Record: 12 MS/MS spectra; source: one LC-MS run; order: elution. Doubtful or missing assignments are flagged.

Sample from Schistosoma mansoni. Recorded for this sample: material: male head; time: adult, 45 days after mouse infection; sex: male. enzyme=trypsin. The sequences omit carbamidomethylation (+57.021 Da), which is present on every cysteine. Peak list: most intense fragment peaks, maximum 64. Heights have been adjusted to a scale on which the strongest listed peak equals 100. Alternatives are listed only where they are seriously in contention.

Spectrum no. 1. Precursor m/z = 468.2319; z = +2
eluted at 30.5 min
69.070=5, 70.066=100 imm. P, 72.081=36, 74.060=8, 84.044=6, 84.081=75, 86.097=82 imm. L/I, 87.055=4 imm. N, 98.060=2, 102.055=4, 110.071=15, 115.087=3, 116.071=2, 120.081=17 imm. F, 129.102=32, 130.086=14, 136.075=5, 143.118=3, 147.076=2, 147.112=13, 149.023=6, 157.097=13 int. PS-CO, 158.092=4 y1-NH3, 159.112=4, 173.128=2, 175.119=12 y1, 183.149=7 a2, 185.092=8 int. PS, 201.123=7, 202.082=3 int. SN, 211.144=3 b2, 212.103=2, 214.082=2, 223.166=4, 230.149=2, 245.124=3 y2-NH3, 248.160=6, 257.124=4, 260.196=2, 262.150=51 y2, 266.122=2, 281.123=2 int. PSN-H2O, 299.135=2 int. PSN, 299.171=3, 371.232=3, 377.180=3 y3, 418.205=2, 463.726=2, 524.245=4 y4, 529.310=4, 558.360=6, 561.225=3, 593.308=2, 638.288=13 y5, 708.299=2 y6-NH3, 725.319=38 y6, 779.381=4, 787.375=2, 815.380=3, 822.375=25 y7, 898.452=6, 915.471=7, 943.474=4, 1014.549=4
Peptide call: IPSNFDSR (high)
Intensity explained: 55%
Termini: one end was not made by the enzyme

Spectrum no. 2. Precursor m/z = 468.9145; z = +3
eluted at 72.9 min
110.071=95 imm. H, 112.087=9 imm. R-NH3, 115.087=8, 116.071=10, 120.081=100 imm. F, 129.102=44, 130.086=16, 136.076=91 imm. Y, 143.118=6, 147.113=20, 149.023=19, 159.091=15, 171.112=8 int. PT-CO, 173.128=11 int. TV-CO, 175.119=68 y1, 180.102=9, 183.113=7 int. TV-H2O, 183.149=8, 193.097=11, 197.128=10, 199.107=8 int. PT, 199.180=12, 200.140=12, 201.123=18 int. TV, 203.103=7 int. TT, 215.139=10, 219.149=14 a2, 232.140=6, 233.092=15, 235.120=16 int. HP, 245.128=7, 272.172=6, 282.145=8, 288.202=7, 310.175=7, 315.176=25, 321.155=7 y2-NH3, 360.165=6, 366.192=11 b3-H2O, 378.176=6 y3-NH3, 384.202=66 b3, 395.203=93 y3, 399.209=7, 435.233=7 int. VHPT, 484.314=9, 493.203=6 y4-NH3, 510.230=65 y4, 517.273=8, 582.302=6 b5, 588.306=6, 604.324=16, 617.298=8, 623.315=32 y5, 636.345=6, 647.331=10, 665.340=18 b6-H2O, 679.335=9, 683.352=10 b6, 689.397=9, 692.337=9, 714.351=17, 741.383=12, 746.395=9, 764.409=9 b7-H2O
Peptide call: FVHPTTVIN(+0.98)GYR (high)
Intensity explained: 65%

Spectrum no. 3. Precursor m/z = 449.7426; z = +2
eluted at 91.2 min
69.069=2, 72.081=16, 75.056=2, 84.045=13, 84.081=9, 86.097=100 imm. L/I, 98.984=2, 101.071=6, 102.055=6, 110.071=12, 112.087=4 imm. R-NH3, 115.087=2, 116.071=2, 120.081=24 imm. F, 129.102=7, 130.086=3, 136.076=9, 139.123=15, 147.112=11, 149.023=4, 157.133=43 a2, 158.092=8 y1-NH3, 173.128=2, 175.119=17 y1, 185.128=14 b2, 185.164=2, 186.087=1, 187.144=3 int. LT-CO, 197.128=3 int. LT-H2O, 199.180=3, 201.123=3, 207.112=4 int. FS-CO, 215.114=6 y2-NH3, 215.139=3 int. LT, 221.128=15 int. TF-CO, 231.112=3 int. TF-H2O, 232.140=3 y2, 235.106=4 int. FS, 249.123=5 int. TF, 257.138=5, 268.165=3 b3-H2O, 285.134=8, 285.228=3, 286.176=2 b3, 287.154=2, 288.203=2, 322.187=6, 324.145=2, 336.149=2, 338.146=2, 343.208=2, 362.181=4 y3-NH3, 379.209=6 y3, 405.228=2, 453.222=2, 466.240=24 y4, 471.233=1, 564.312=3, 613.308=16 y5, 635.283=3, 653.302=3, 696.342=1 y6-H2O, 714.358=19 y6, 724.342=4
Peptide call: ALTFSFGR (high)
Intensity explained: 64%
Termini: one end was not made by the enzyme

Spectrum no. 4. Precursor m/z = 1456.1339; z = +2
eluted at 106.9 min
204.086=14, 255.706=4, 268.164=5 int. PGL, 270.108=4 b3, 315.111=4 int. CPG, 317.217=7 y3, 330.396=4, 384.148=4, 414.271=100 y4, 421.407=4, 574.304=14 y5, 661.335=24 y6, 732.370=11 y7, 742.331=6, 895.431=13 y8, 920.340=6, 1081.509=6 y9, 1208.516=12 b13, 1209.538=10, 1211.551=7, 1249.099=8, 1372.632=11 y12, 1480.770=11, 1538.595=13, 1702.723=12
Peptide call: GPN(+0.98)GCSAGVAAQHSQDYGAWYASCPGLK selected as M+1 (fairly high)
Intensity explained: 67%

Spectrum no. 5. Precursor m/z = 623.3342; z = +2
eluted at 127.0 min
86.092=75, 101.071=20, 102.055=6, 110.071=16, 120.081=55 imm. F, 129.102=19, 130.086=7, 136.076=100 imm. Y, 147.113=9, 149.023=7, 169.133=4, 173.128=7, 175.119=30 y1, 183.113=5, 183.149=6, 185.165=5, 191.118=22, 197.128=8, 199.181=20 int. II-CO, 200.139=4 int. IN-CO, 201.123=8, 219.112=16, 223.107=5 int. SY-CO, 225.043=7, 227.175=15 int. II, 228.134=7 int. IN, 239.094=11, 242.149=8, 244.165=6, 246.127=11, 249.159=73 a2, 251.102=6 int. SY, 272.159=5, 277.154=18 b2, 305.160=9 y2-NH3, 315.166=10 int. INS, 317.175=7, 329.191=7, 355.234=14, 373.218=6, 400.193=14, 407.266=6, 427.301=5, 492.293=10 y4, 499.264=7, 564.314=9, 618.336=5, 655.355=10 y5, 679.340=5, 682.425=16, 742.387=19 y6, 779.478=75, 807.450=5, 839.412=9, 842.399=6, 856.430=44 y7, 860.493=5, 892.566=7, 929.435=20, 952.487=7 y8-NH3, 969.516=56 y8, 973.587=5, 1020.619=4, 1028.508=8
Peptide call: YIINSYGLFR (high)
Intensity explained: 48%
Termini: one end was not made by the enzyme

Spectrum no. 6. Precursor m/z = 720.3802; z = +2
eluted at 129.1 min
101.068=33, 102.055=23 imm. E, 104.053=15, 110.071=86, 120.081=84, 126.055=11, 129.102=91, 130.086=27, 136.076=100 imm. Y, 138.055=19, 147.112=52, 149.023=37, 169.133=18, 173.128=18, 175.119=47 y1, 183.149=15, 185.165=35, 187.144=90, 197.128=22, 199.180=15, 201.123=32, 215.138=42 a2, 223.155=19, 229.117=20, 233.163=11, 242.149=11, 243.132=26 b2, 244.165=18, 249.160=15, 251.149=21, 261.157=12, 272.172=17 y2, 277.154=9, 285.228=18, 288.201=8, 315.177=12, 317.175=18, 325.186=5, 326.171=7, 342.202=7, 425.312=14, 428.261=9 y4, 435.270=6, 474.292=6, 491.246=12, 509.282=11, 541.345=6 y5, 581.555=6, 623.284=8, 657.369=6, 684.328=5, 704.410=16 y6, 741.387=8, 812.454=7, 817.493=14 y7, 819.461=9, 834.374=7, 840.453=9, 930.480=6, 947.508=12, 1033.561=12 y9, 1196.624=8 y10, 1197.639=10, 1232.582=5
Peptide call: LEYSELYLGVPR selected as M+1 (fairly high)
Intensity explained: 23%

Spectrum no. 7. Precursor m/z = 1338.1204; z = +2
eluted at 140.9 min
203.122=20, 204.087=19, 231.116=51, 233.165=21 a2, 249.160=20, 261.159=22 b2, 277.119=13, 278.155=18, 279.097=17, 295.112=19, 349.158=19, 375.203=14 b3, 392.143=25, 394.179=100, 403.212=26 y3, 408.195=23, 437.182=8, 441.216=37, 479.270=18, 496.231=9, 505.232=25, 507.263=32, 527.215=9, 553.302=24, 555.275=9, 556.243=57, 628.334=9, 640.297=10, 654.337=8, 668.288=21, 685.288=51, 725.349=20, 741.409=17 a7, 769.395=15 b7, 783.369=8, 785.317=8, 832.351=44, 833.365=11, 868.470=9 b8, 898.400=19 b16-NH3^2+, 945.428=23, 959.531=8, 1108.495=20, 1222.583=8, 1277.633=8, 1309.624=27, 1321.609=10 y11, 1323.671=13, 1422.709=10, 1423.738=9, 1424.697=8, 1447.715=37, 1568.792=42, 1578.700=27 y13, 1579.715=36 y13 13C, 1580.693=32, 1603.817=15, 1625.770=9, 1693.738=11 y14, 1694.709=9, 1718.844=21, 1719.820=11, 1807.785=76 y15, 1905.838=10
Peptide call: LFNISGHVNN(+0.98)PCTVEEEMSIPMR (low); LFNISGHVN(+0.98)NPCTVEEEMSIPMR (very low); LFNISGHVNNPCTVEEEMSIPMR selected as M+1 (very low)
The 1 Da shift has two readings: isotope or deamidation.

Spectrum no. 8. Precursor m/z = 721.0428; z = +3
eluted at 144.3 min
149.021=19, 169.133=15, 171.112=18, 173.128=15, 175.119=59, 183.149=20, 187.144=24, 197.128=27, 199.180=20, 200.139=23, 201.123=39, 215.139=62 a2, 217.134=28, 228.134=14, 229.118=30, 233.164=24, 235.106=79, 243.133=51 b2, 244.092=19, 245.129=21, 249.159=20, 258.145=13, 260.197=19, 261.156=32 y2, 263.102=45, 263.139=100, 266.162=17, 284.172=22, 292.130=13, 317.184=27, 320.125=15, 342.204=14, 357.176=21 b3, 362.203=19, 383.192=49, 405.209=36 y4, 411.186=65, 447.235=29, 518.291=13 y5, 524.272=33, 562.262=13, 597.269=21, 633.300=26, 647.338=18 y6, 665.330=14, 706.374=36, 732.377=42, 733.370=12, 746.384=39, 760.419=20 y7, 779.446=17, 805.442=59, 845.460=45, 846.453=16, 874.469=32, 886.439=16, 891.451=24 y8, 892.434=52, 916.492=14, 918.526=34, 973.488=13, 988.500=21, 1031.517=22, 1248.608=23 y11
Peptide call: IENLSNLKDLEMLELGSNK selected as M+1 (low); IENLSN(+0.98)LKDLEMLELGSNK (very low)

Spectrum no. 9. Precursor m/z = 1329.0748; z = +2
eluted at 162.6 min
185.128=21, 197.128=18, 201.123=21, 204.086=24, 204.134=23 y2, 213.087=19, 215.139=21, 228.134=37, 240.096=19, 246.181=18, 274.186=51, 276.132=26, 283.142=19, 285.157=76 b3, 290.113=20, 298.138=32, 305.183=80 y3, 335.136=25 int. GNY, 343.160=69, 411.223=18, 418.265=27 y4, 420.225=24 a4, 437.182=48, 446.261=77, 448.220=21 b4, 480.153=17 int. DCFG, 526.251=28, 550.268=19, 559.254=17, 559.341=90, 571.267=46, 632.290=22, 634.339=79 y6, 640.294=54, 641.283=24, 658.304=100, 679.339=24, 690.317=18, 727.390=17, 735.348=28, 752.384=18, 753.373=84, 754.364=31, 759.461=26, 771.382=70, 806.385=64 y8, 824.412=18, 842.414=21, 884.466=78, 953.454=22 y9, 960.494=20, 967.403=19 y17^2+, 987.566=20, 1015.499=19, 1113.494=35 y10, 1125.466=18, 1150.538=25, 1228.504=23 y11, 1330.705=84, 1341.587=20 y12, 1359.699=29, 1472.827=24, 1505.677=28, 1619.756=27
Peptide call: LGNYFQAQDDYLDCFGDSEITGK selected as M+1 (medium); LGNYFQ(+0.98)AQDDYLDCFGDSEITGK (very low); LGNYFQAQ(+0.98)DDYLDCFGDSEITGK (very low)
The 1 Da shift has two readings: isotope or deamidation.

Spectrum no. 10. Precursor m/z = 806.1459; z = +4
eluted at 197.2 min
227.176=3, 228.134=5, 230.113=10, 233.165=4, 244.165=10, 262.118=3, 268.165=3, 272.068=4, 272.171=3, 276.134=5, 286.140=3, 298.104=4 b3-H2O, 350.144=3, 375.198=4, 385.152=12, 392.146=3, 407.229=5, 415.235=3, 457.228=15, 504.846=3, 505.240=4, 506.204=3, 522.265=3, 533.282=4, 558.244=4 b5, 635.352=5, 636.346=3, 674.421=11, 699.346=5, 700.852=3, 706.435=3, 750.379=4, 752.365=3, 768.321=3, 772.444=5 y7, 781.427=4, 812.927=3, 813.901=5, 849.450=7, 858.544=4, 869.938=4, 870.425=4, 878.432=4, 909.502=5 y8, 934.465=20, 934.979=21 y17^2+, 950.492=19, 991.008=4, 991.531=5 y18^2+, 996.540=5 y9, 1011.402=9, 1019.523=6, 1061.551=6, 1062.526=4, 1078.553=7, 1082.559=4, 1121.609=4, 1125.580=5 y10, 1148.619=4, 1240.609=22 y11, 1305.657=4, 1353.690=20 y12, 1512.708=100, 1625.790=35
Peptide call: EGEEIADFYWITATQ(+0.98)ILDESHMRPGLAK (medium); EGEEIADFYWITATQILDESHMRPGLAK selected as M+1 (very low)
The 1 Da shift has two readings: isotope or deamidation.

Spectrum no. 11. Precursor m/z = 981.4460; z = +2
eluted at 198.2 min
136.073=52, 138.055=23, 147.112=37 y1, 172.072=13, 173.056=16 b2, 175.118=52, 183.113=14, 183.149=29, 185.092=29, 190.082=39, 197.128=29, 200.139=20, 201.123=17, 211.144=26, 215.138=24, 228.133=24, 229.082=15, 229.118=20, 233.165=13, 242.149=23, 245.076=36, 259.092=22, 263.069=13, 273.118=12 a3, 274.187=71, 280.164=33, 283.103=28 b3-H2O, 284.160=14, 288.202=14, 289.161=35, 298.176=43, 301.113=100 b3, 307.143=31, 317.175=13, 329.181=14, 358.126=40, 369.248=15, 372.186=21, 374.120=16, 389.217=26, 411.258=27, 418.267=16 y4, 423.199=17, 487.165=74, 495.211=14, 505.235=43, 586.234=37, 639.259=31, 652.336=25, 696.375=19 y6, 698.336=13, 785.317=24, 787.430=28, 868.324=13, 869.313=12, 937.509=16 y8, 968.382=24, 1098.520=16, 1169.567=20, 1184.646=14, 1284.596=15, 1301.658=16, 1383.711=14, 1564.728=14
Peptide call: N(+0.98)GQVDM(+15.99)SEFLQFMSAIK (low); NGQ(+0.98)VDM(+15.99)SEFLQFMSAIK (very low)
Too few site-determining ions to place the modification firmly.

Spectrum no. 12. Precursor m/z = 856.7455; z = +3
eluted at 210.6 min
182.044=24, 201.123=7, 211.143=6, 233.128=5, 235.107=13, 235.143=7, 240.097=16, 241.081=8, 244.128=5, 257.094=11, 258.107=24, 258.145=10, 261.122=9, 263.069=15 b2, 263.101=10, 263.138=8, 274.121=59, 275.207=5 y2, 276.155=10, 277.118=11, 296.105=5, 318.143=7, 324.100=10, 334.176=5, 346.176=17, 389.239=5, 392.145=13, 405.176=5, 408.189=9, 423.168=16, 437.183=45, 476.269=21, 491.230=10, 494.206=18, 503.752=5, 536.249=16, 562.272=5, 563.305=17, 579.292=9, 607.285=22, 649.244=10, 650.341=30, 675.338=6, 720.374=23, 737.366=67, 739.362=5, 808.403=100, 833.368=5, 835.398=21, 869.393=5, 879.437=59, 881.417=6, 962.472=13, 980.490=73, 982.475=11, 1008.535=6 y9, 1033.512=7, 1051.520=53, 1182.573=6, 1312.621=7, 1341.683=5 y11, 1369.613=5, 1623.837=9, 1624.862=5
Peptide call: DM(+15.99)AGPYFFPLAWFTEFAVADKK selected as M+1 (very low)